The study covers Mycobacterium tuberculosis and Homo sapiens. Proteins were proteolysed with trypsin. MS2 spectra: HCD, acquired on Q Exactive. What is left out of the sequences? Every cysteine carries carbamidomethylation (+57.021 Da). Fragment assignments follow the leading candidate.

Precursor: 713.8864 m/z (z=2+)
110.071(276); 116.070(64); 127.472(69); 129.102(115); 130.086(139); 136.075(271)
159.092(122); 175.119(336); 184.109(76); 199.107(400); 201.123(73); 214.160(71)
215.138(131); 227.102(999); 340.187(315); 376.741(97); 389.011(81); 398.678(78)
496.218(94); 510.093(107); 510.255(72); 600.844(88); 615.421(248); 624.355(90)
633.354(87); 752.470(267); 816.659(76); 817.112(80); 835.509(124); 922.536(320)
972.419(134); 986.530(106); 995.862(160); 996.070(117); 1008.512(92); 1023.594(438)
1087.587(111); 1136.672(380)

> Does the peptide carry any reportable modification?
Yes, the following: oxidation on M6.

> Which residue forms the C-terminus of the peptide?
It is arginine (R).

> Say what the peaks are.
y1+ at 175.119, y5+ at 615.421, y6+ at 752.470, y6++ at 376.741, y8+ at 986.530, y9+ at 1087.587, y10++ at 600.844, b2+ at 227.102, b3+ at 340.187, y7-CH4SO+ at 835.509, y9-CH4SO+ at 1023.594, y10-CH4SO+ at 1136.672, b5-H2O+ at 510.255, a2+ at 199.107, int(LT) at 215.138, immonium H at 110.071

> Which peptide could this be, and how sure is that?
PELTSM(ox)HTLLLR, very high, 99%

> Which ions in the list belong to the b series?
b2 and b3.

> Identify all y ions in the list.
y1, y5, y6, y8, y9 and y10.

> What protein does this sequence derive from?
Myeloperoxidase (MPO, P05164, Homo sapiens), residues 410 to 421.

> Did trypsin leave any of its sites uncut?
Zero.